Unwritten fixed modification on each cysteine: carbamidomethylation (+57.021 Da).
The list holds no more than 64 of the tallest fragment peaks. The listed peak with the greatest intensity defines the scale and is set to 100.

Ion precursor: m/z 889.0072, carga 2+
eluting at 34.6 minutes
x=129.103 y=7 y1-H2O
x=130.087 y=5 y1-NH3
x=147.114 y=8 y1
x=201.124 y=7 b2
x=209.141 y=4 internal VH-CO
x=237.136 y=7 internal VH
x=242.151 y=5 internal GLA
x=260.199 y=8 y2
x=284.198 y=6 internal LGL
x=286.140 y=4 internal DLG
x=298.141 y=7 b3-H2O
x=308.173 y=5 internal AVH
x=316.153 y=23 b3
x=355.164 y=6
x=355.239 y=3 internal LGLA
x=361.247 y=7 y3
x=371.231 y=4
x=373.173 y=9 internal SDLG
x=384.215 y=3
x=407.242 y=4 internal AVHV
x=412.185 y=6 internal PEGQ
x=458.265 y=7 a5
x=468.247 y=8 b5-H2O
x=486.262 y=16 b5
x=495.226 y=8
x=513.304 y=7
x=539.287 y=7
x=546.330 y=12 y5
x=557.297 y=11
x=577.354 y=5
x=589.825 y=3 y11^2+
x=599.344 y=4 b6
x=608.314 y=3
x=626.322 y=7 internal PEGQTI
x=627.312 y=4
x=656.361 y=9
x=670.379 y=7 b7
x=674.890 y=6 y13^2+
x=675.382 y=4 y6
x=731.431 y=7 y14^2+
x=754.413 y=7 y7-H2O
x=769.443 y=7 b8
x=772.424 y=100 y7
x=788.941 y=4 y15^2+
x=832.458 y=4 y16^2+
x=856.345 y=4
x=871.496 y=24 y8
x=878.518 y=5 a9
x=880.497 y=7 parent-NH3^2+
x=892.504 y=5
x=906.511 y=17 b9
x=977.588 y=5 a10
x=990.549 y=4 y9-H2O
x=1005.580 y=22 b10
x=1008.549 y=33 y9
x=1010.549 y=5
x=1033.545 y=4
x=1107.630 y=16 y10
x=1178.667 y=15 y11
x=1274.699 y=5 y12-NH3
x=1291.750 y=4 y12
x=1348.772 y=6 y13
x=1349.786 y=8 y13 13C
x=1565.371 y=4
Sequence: ISDLGLAVHVPEGQTIK
Probability correct: 0.99
PTMs: none | Elemental formula: C79H133N21O25 | Order taken from the database: G13-Q14

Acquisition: The proteins had been digested by trypsin. MS used: Q Exactive.